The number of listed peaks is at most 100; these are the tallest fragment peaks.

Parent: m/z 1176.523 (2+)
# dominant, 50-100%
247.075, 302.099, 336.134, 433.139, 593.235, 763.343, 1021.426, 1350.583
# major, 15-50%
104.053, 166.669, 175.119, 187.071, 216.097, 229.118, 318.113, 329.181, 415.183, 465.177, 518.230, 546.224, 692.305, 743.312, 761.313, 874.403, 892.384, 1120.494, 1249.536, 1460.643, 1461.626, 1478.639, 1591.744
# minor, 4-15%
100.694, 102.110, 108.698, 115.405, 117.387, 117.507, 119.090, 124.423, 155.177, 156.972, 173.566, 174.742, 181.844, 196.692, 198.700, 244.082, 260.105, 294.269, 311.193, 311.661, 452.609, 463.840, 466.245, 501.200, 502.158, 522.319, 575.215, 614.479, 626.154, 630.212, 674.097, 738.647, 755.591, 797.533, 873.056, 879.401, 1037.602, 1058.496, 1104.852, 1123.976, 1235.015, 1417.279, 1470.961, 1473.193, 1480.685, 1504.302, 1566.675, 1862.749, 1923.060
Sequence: MDADLSQLQTEVEEAVQ[+0.9840]EC[+57.0215]R, probability 99%
Formula: C94H154N26O40S2; Intensity explained: 58%; Protein match: Myosin-7 (MYH7, P12883); Residues: 1730-1749; Species: Homo sapiens; Precursor neutral mass: 2351.031 Da
Assignments:
ion	m/z
b4	433.139
y8	1021.426
y11	1350.583
y6	763.343
y4	593.235
internal-DAD	302.099
b2	247.075
y7	892.384
y12	1478.639
y10	1249.536
y5	692.305
y9	1120.494
y12-17	1461.626
b5	546.224
y1	175.119
internal-SQ	216.097
b3	318.113
internal-DL	229.118
b7	761.313
internal-LSQ	329.181
internal-DADL	415.183
b8	874.403
internal-DA	187.071
a5	518.230
imm. M	104.053

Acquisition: The sample comes from Homo sapiens. Recorded for this sample: clinical group: histologically normal; time: adult; material: esophagus; extract: basic reversed-phase peptide fractionation; method: basic reversed-phase fractionation, LTQ Orbitrap Velos; fraction: 21. Digestion: trypsin. The fragments were produced by HCD.